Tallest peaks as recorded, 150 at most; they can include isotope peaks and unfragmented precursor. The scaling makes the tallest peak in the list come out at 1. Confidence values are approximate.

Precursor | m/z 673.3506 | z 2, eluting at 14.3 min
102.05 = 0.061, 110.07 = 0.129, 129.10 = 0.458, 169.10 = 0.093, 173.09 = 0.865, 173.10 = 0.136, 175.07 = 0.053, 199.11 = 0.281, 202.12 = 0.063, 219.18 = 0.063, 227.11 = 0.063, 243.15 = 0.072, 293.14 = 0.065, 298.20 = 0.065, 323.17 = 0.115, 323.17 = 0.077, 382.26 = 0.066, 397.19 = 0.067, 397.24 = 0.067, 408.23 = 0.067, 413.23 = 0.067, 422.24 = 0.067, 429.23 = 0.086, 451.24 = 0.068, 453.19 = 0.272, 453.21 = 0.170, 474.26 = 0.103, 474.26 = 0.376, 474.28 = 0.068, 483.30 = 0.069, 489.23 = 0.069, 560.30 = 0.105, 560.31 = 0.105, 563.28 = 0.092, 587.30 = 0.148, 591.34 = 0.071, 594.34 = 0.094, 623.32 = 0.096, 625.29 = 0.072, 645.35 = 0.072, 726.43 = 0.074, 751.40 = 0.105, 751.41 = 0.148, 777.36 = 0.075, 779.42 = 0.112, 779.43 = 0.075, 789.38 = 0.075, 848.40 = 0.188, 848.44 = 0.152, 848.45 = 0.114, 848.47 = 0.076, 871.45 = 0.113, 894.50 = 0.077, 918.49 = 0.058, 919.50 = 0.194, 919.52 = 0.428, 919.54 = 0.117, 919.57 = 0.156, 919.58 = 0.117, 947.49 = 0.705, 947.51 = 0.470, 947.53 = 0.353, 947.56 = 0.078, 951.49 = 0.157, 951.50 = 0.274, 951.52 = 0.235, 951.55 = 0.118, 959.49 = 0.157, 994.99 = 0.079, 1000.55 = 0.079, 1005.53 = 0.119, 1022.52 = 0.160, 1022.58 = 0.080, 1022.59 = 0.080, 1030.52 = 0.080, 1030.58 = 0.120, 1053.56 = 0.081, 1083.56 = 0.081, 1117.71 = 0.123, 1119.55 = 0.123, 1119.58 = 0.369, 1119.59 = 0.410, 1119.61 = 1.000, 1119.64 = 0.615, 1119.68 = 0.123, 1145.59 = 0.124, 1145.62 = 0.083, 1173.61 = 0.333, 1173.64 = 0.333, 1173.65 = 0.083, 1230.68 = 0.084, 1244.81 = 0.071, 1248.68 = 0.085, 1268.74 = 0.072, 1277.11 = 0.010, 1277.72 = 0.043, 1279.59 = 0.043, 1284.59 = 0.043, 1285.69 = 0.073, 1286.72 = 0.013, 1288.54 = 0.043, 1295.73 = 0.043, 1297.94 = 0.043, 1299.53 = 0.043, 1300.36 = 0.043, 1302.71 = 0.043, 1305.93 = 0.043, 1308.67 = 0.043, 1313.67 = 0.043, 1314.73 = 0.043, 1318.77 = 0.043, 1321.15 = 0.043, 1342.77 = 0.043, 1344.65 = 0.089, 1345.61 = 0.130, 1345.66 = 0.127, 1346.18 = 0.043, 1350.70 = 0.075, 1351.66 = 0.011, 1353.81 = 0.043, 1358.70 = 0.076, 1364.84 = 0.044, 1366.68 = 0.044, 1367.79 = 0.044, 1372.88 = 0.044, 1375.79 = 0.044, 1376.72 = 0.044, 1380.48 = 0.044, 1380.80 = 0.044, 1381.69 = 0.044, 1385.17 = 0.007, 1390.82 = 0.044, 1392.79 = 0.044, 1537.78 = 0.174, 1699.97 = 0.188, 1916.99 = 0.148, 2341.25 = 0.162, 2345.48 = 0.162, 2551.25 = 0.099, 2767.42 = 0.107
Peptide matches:
1. PEPAGGSRPGPAVPG - 99%
Monoisotopic mass: 1344.6786 Da; Precursor error: +6.0 ppm; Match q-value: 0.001; Measured neutral mass: 1344.687 Da; Stretches of unproven order: G6-R8, P9-V13, P14-G15
Labelled peaks: [(102.05, "imm. E"), (173.09, "y2"), (199.11, "a2"), (560.30, "y13 2+"), (587.30, "b13 2+"), (594.34, "y7"), (894.50, "y10"), (951.50, "y11"), (1005.53, "y12-NH3"), (1022.52, "y12"), (1119.59, "y13"), (1145.62, "a13"), (1173.61, "b13"), (1248.68, "y14")]

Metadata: Species of origin: Homo sapiens. Sample conditions: run type: fraction series; strain: IHW09043; material: HLA-homozygous B lymphoblastoid cells; medium: RPMI with 15% fetal bovine serum and sodium pyruvate; extract: HLA-DQ-bound peptides (SPVL3 antibody affinity eluate); fraction: RP-HPLC fraction 24. No protease step here; the peptides were measured undigested. Instrument used: TripleTOF 5600.